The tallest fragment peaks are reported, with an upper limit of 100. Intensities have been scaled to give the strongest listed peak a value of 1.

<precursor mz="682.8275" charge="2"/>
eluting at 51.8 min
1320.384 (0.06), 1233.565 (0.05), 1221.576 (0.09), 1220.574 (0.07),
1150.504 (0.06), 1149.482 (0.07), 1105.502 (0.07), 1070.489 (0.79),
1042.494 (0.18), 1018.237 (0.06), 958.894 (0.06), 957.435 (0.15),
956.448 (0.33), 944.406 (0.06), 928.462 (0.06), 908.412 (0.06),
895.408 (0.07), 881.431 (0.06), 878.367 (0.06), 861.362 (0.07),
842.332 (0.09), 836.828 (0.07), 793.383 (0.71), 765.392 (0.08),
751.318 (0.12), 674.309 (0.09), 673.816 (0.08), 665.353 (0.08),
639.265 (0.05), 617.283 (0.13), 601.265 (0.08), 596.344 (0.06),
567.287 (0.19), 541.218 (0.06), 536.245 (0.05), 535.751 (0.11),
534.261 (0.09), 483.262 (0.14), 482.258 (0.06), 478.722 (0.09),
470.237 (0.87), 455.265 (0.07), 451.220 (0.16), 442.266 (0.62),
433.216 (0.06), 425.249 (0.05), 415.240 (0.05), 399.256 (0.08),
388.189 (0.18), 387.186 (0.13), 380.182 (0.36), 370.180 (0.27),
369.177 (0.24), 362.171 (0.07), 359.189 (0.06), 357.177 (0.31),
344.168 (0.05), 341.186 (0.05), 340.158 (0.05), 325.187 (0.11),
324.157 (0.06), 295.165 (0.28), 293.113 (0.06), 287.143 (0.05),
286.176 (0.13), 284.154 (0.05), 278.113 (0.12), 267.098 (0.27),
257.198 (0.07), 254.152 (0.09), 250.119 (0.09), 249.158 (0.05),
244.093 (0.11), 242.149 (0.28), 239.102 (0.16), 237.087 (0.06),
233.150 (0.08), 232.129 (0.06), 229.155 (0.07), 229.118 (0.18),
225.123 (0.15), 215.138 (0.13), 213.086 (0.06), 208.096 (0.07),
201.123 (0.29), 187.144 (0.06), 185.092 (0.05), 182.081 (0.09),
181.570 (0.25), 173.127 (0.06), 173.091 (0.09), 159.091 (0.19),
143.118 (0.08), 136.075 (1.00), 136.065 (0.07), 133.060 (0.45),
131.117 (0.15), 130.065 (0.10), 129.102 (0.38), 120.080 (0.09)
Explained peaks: y2+ = 295.165 | y7+ = 895.408 | b4+ = 470.237 | b5+ = 567.287 | b5++ = 284.154 | b7+ = 793.383 | b8+ = 956.448 | b8++ = 478.722 | b9+ = 1070.489 | b9++ = 535.751 | b10+ = 1233.565 | b10++ = 617.283 | b6-NH3++ = 324.157 | b7-H2O++ = 388.189 | a7+ = 765.392 | a9+ = 1042.494 | precursor-H2O++ = 673.816 | precursor-NH3++ = 674.309 | internal PPEYN = 601.265 | immonium Y = 136.075
What it could be:
1. RPTDPPEYNYL (prob. 0.99)
Molecular formula: C62H89N15O20
Theoretical neutral mass: 1363.6408 Da
Precursor error: -0.3 ppm
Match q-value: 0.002
Species: Homo sapiens
Measured neutral mass: 1363.640 Da

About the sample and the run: Taxonomy: Homo sapiens. The proteins underwent chymotrypsin digestion. Instrument used: Orbitrap Eclipse. Fragmentation used: HCD.